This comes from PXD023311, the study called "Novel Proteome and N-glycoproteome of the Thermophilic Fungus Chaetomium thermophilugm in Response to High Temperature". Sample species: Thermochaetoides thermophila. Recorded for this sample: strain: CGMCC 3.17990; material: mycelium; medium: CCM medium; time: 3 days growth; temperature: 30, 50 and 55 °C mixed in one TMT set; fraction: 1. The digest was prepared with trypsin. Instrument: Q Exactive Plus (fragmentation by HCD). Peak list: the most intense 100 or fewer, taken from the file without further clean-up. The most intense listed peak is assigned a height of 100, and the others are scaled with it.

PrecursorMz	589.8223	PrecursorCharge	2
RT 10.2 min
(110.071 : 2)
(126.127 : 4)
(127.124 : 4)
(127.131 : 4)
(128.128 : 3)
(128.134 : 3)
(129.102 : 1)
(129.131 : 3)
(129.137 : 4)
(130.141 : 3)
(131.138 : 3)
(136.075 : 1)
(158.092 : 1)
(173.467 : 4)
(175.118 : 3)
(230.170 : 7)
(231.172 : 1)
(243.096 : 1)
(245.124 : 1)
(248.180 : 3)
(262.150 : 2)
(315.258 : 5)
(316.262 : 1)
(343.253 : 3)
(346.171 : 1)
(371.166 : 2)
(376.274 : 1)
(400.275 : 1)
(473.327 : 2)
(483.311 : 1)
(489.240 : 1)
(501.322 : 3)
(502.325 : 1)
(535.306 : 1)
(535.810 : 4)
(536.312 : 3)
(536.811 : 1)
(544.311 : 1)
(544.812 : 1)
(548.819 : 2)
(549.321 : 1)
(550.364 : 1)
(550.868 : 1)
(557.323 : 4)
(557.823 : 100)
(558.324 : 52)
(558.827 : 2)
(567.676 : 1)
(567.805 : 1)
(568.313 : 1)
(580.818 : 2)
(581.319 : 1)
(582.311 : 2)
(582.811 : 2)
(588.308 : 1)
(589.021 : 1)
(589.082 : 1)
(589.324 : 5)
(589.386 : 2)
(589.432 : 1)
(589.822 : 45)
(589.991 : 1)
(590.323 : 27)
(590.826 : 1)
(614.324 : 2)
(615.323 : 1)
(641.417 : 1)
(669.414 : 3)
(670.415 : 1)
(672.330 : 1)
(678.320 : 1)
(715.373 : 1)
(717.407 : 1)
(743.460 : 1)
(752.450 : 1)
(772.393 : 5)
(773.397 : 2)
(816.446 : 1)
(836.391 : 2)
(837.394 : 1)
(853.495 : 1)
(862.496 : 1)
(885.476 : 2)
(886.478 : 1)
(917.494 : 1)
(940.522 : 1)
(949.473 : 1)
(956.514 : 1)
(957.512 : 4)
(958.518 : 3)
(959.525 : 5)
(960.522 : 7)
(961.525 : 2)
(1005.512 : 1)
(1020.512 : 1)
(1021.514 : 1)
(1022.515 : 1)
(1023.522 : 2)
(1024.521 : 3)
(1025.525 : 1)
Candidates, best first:
1) (tmt)-IGTPAM(ox)TSR, probability 0.90
Modified residues: a TMT 6/10/11-plex tag on the N-terminus and oxidation on M6
Formula: C46[13C]4H88N13[15N]O16S
Calculated monoisotopic mass: 1177.6328 Da
Precursor mass error: -2.3 ppm
Matched intensity: 78%
Backbone bonds with an ion: 7 of 8
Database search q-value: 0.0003
Source protein: Serine hydroxymethyltransferase (CTHT_0016310, G0S282)
Location: 402-410
Protein's organism: Chaetomium thermophilum
Precursor neutral mass: 1177.630 Da
Order not shown by the fragments: P4-A5
Matched peaks: {"175.118": "y1", "262.150": "y2", "678.320": "y6", "836.391": "y8", "343.253": "b1", "400.275": "b2", "501.322": "b3", "669.414": "b5", "816.446": "b6", "917.494": "b7", "158.092": "y1-NH3", "245.124": "y2-NH3", "346.171": "y3-NH3", "614.324": "y6-CH4SO", "715.373": "y7-CH4SO", "772.393": "y8-CH4SO", "483.311": "b3-H2O", "752.450": "b6-CH4SO", "853.495": "b7-CH4SO", "940.522": "b8-CH4SO", "315.258": "a1", "473.327": "a3", "641.417": "a5", "557.823": "precursor-CH4SO(2+)", "580.818": "precursor-H2O(2+)", "589.822": "precursor(2+)", "230.170": "intact tag", "126.127": "reporter", "127.124": "reporter", "127.131": "reporter", "128.128": "reporter", "128.134": "reporter", "129.131": "reporter", "129.137": "reporter", "130.141": "reporter", "131.138": "reporter", "231.172": "intact tag M+1", "316.262": "a1 M+1", "502.325": "b3 M+1", "558.324": "precursor-CH4SO(2+) M+1", "558.827": "precursor-CH4SO(2+) M+2", "581.319": "precursor-H2O(2+) M+1", "590.323": "precursor(2+) M+1", "590.826": "precursor(2+) M+2", "615.323": "y6-CH4SO M+1", "670.415": "b5 M+1", "773.397": "y8-CH4SO M+1", "837.394": "y8 M+1"}